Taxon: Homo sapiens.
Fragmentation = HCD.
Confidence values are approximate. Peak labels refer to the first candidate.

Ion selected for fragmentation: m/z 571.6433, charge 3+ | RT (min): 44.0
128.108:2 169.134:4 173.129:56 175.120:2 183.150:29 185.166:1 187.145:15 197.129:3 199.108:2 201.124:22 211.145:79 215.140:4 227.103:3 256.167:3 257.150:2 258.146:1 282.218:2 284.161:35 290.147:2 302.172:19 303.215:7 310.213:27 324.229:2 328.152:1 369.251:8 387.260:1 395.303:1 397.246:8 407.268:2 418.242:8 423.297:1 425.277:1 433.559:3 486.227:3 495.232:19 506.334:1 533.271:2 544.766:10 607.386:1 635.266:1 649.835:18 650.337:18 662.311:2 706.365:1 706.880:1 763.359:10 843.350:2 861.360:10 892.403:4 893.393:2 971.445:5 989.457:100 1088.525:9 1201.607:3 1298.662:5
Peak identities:
ion	m/z
y2	303.215
y3	418.242
y4	533.271
y5	662.311
y6	763.359
y7	892.403
y8	989.457
y8^2+	495.232
y9	1088.525
y9^2+	544.766
y10	1201.607
y11	1298.662
y11^2+	649.835
b2	201.124
b3	302.172
y8-18	971.445
y8-18^2+	486.227
b3-18	284.161
b4-18	397.246
b6-18	607.386
a2	173.129
internal VP-28	169.134
internal IP-28	183.150
internal LT-28	187.145
internal VP	197.129
internal PE-28	199.108
internal IP	211.145
internal LT	215.140
internal PE	227.103
internal PLV	310.213
internal IPL	324.229
internal PET	328.152
internal PLVP	407.268
internal IPLV	423.297
internal LTIP	425.277
y11^2+ 13C	650.337
Peptide call: SLTIPLVPETEDDRK
Reliability: almost certain
Modifications: none | Theoretical neutral mass: 1711.8992 Da | Precursor error: +5.2 ppm | Explained intensity: 92% | Species: Homo sapiens